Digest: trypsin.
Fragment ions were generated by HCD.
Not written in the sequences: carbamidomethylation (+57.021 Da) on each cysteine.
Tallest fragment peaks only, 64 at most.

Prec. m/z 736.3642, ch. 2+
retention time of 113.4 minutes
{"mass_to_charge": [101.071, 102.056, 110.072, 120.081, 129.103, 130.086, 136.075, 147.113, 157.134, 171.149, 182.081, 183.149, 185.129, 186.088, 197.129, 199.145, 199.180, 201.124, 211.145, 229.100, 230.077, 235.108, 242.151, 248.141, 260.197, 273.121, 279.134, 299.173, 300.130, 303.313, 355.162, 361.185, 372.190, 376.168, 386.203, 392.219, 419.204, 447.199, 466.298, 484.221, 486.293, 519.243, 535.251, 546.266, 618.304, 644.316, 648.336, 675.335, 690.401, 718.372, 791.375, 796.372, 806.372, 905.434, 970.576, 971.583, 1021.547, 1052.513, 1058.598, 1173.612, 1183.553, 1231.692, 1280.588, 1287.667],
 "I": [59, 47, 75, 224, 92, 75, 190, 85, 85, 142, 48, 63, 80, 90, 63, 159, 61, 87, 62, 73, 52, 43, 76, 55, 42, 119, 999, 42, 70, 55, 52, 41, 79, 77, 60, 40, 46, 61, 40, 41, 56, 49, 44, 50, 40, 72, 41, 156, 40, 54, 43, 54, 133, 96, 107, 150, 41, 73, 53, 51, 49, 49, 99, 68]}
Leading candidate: ANNFVYVSGQIPY
Confidence in the match: 0.99
Close rivals: n/a
Backbone bonds with an ion: 7 of 12; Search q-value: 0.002; Precursor neutral mass: 1470.714 Da
Identified fragments:
182.081: y1
279.134: y2
392.219: y3
186.088: b2
300.130: b3
447.199: b4
546.266: b5
791.375: b7-NH3
419.204: a4
273.121: int. SGQ
299.173: int. GQI
361.185: int. NFV
372.190: int. VSGQ
386.203: int. SGQI
101.071: imm. Q
120.081: imm. F
136.075: imm. Y